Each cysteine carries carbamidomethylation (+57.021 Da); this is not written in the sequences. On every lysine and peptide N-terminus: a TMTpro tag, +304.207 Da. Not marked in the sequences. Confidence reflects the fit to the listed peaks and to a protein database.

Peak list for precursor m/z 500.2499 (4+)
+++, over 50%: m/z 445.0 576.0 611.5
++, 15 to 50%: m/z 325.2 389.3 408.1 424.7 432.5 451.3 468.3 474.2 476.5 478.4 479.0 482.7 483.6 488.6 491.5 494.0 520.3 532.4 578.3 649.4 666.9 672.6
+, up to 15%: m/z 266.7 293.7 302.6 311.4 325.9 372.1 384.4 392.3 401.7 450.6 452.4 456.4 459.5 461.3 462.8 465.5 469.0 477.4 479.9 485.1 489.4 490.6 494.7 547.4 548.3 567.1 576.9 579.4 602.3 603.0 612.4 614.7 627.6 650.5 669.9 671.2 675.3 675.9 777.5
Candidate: SWAQASVTHGAHGDGGR (near certain, 98%)
Formula: C78[13C]7H129N27[15N]2O27 | Calculated mass: 1996.9788 Da | Precursor mass error: -4.2 ppm | Bonds covered: 8 of 16 | Protein: Protein PRRC2A (PRRC2A, P48634) | Organism: Homo sapiens | Order not shown by the fragments: S6-V7, H9-H12, G13-R17
Peak assignments: 461.3 [y5]; 432.5 [y9(2+)]; 482.7 [y10(2+)]; 576.0 [y12(2+)]; 611.5 [y13(2+)]; 675.3 [y14(2+)]; 392.3 [b1]; 578.3 [b2]; 649.4 [b3]; 777.5 [b4]; 468.3 [b6(2+) or y15-H2O(3+)]; 532.4 [y11(2+) or b13(3+)]; 579.4 [b2 isotope]; 650.5 [b3 isotope]

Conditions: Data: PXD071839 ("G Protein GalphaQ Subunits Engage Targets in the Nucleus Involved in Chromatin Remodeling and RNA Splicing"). Sample source (organism): Homo sapiens. The sample: strain: HEK293A; material: cells; extract: streptavidin pulldown of biotinylated proteins; multiplexed conditions: Galphaq(Q209L)-TurboID, Galphaq(wild type)-TurboID, TurboID-CaaX control. Proteins were digested with trypsin. Instrument and fragmentation method: Orbitrap Fusion, CID. Fragment tolerance: 0.5 m/z.